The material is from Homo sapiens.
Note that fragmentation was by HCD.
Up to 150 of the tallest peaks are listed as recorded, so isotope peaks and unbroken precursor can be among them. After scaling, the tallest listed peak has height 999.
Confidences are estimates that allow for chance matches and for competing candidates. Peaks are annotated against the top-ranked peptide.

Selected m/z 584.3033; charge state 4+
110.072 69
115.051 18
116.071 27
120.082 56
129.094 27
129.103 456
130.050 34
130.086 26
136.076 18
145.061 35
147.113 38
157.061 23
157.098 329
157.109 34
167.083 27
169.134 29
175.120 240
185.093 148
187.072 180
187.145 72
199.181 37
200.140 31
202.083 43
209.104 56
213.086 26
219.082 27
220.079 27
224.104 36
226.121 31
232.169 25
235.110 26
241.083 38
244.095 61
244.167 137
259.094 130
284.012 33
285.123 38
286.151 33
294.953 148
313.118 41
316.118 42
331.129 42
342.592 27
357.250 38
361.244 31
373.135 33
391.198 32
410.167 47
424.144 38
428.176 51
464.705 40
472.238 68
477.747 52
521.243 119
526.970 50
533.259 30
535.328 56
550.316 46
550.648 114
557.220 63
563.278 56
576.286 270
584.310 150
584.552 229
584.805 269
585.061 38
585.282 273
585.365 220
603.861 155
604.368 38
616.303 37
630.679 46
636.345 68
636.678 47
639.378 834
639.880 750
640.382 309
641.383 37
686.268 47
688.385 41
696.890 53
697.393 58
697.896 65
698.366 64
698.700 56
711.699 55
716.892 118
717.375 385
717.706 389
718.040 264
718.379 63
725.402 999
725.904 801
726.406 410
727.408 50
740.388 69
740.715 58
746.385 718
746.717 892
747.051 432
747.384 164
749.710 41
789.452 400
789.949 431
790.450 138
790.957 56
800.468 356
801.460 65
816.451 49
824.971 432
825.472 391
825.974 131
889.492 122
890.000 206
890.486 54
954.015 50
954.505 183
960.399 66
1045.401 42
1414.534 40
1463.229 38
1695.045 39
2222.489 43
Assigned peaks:
175.120 y(1)
800.468 y(7)
535.328 y(9)^2
603.861 y(10)^2
639.378 y(11)^2
696.890 y(12)^2
725.402 y(13)^2
789.452 y(14)^2
824.971 y(15)^2
550.316 y(15)^3
889.492 y(16)^2
954.015 y(17)^2
636.345 y(17)^3
698.366 y(19)^3
717.375 y(20)^3
746.385 y(21)^3
185.093 b(2)
428.176 b(5)
557.220 b(6)
686.268 b(7)
157.109 y(1)-H2O
286.151 y(2)-NH3
688.385 y(12)-NH3^2
716.892 y(13)-NH3^2
816.451 y(15)-NH3^2
167.083 b(2)-H2O
224.104 b(3)-H2O
410.167 b(5)-H2O
157.098 a(2)
115.051 internal-GG
145.061 internal-SG
187.072 internal-GE
200.140 internal-AK
202.083 internal-SGG
209.104 internal-AH
241.083 internal-EE-H2O
244.095 internal-GGE
259.094 internal-EE
316.118 internal-GEE
331.129 internal-SGGE
373.135 internal-GGEE
110.072 H immonium
604.368 y(10)^2+i
636.678 y(17)^3+i
639.880 y(11)^2+i
640.382 y(11)^2+2i
697.393 y(12)^2+i
697.896 y(12)^2+2i
698.700 y(19)^3+i
717.706 y(20)^3+i
718.040 y(20)^3+2i
718.379 y(20)^3+3i
725.904 y(13)^2+i
726.406 y(13)^2+2i
746.717 y(21)^3+i
747.051 y(21)^3+2i
747.384 y(21)^3+3i
789.949 y(14)^2+i
790.450 y(14)^2+2i
790.957 y(14)^2+3i
825.472 y(15)^2+i
825.974 y(15)^2+2i
890.000 y(16)^2+i
Plausible peptides:
1) PSGGEEEAKGDAHLRPTSLVQR: confident
Chemical formula: C97H160N32O35; Mass error: +5.0 ppm; Bond coverage: 14 of 21; From protein: 182 kDa tankyrase-1-binding protein (TNKS1BP1, Q9C0C2); Taxon: Homo sapiens; Observed mass: 2333.184 Da